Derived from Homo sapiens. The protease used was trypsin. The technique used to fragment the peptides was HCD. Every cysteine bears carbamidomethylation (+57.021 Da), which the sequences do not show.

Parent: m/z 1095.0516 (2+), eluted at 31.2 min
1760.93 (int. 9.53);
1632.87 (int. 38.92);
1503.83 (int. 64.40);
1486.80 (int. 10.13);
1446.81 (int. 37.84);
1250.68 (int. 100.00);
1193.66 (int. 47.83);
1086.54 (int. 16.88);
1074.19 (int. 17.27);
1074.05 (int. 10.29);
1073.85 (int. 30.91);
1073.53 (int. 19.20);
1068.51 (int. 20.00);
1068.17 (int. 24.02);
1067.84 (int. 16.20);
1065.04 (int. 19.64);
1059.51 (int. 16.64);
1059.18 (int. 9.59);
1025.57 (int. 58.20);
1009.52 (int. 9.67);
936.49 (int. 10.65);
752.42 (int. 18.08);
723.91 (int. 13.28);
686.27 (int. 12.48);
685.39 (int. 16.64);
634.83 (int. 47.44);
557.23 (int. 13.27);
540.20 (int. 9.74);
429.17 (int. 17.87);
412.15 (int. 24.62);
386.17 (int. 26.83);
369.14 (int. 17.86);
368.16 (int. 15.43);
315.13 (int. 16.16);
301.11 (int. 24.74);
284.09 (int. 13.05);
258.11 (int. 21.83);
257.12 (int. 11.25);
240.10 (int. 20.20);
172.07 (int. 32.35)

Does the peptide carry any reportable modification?
Yes. Modification list: carbamylation on the N-terminus.

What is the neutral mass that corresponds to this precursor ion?
2188.089 Da, which is the difference m/z − 1.00728 multiplied by 2.

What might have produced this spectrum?
#1 (carb)-QEQQEGPVGPAPSRPALQEK - near certain

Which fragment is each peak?
685.39 y6, 1025.57 y9, 1193.66 y11, 1250.68 y12, 1446.81 y14, 723.91 y14(2+), 1503.83 y15, 752.42 y15(2+), 1632.87 y16, 1760.93 y17, 1009.52 y19(2+), 172.07 b1, 301.11 b2, 429.17 b3, 557.23 b4, 686.27 b5, 1486.80 y15-NH3, 936.49 y18-NH3(2+), 284.09 b2-NH3, 412.15 b3-NH3, 540.20 b4-NH3, 1086.54 precursor-NH3(2+), 240.10 int EQ-H2O, 257.12 int QQ, 258.11 int EQ, 315.13 int QEG, 368.16 int EQQ-H2O, 386.17 int EQQ